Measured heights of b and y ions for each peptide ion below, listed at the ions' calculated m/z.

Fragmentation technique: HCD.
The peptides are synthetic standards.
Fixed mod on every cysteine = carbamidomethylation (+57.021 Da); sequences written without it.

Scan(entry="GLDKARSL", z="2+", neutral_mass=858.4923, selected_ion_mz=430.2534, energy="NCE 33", peaks=[
    (132.10,1,"y1+"),
    (171.11,19,"b2+"),
    (219.13,3,"y2+"),
    (243.14,2,"b5++"),
    (286.14,4,"b3+"),
    (287.69,11,"y5++"),
    (321.19,5,"b6++"),
    (345.20,27,"y6++"),
    (364.71,3,"b7++"),
    (375.24,10,"y3+"),
    (401.74,11,"y7++"),
    (446.27,56,"y4+"),
    (574.37,53,"y5+"),
    (689.39,100,"y6+")
])

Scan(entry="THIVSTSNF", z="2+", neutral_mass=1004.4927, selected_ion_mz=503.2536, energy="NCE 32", peaks=[
    (166.09,70,"y1+"),
    (239.11,71,"b2+"),
    (280.13,11,"y2+"),
    (352.20,100,"b3+"),
    (451.27,55,"b4+"),
    (538.30,19,"b5+"),
    (639.35,9,"b6+"),
    (726.38,12,"b7+")
])

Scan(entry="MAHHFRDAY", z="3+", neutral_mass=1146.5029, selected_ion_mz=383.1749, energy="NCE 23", peaks=[
    (182.08,6,"y1+"),
    (203.08,2,"b2+"),
    (239.10,1,"b4++"),
    (253.12,1,"y2+"),
    (340.14,2,"b3+"),
    (404.69,13,"y6++"),
    (448.20,7,"b7++"),
    (473.22,31,"y7++"),
    (483.72,10,"b8++"),
    (508.74,100,"y8++"),
    (524.25,2,"y4+"),
    (671.31,10,"y5+"),
    (808.37,17,"y6+")
])

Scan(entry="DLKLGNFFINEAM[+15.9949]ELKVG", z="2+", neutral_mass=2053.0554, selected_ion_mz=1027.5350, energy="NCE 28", peaks=[
    (303.20,38,"y3+"),
    (357.21,15,"b3+"),
    (416.29,15,"y4+"),
    (470.30,46,"b4+"),
    (527.32,15,"b5+"),
    (641.36,8,"b6+"),
    (692.36,8,"y6+"),
    (763.40,15,"y7+"),
    (788.43,15,"b7+"),
    (819.90,23,"b14++"),
    (876.44,15,"b15++"),
    (913.48,31,"y16++"),
    (935.50,15,"b8+"),
    (940.48,15,"b16++"),
    (970.02,38,"y17++"),
    (990.02,100,"b17++"),
    (1006.49,23,"y9+"),
    (1048.58,15,"b9+"),
    (1119.57,15,"y10+"),
    (1266.64,15,"y11+")
])

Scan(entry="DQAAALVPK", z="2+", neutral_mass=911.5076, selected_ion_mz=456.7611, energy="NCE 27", peaks=[
    (147.11,3,"y1+"),
    (244.09,80,"b2+"),
    (244.17,100,"y2+"),
    (315.13,22,"b3+"),
    (343.23,14,"y3+"),
    (386.17,4,"b4+"),
    (456.32,11,"y4+"),
    (457.20,5,"b5+"),
    (527.36,23,"y5+"),
    (570.29,5,"b6+"),
    (598.39,46,"y6+"),
    (669.43,93,"y7+")
])